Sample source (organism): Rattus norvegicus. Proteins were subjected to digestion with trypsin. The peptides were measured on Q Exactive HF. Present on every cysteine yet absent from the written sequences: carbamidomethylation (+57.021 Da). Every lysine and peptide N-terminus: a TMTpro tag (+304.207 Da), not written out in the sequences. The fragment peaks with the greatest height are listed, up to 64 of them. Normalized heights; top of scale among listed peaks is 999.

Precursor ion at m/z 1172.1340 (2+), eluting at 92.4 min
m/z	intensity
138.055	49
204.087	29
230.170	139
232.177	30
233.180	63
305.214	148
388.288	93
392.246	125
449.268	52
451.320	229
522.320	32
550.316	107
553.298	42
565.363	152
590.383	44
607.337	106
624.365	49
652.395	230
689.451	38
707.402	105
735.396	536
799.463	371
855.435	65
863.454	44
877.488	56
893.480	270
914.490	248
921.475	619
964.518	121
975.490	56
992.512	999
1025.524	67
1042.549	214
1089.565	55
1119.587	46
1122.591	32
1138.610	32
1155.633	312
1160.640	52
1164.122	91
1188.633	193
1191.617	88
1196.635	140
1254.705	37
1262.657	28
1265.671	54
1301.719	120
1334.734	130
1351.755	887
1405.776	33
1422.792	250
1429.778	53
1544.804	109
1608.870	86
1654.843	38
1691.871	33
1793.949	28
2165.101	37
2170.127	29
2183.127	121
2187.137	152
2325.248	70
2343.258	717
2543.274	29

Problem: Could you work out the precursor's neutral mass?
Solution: Neutral mass: 2342.253 Da; formula: (m/z − 1.00728) × 2.

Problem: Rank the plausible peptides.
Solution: SGTGQWAPVLQDFSNK (0.99)

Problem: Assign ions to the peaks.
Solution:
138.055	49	?
204.087	29	?
230.170	139	?
232.177	30	?
233.180	63	?
305.214	148	intact tag
388.288	93	?
392.246	125	b1
449.268	52	b2
451.320	229	y1
522.320	32	a3
550.316	107	b3
553.298	42	int PVLQD
565.363	152	y2
590.383	44	?
607.337	106	b4
624.365	49	?
652.395	230	y3
689.451	38	?
707.402	105	a5
735.396	536	b5
799.463	371	y4
855.435	65	?
863.454	44	?
877.488	56	?
893.480	270	a6
914.490	248	y5
921.475	619	b6
964.518	121	a7
975.490	56	b7-17
992.512	999	b7
1025.524	67	y6-17
1042.549	214	y6
1089.565	55	b8
1119.587	46	?
1122.591	32	?
1138.610	32	y7-17
1155.633	312	y7
1160.640	52	a9
1164.122	91	?
1188.633	193	b9
1191.617	88	?
1196.635	140	?
1254.705	37	y8
1262.657	28	?
1265.671	54	?
1301.719	120	b10
1334.734	130	y9-17
1351.755	887	y9
1405.776	33	y10-17
1422.792	250	y10
1429.778	53	b11
1544.804	109	b12
1608.870	86	y11
1654.843	38	?
1691.871	33	b13
1793.949	28	y13
2165.101	37	?
2170.127	29	?
2183.127	121	?
2187.137	152	?
2325.248	70	?
2343.258	717	precursor
2543.274	29	?

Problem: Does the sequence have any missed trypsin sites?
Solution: The peptide contains none.

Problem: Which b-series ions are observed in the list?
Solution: b1, b2, b3, b4, b5, b6, b7, b8, b9, b10, b11, b12 and b13.

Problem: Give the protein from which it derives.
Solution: Integrin alpha FG-GAP repeat containing 1 (Itfg1, A6KDC8), residues 293 to 308.